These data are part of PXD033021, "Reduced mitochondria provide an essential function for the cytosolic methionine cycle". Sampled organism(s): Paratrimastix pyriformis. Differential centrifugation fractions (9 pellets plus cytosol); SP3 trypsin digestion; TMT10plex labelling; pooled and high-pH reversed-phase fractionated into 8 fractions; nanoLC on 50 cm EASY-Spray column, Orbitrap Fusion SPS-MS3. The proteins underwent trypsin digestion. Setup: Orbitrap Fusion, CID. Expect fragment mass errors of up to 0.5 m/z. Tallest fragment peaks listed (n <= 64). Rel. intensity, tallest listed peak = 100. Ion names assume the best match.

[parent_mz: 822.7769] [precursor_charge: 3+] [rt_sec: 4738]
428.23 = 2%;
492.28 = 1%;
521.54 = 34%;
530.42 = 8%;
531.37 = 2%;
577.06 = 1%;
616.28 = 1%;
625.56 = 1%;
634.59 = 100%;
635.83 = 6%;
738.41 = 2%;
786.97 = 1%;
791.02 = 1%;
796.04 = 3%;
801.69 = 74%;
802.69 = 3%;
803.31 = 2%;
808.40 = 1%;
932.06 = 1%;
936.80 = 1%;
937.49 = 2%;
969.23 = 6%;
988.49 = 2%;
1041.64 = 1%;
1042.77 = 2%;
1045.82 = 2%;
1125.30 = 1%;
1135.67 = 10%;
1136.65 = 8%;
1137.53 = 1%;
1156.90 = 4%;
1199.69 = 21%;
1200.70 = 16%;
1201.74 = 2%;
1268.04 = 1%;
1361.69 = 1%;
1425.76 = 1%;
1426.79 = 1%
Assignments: 530.42 is y3 +PGK(tmt); 521.54 is y6++ +PGK(tmt); 634.59 is y8++ +PE; 988.49 is y14++; 1199.69 is b8; 969.23 is b13++; 531.37 is y3 13C; 1200.70 is b8 13C
Possible sequences:
* (tmt)-M(ox)DLTTNYDPEPGK(tmt)PGK(tmt): 90%
PTMs: a TMT 6/10/11-plex tag on the N-terminus, oxidation on M1, a TMT 6/10/11-plex tag on K13 and a TMT 6/10/11-plex tag on K16
Molecular formula: C100[13C]12H179N22[15N]3O34S
Intensity explained: 57%
Cleavages seen: 4 of 15
Source protein: Narbonolide/10-deoxymethynolide synthase PikA1 (PAPYR_8948, A0ABQ8U9J5)
Protein positions: 9320-9335
Residues the ladder does not order: M1-D2, L3-D8, P9-E10, P11-K13, P14-K16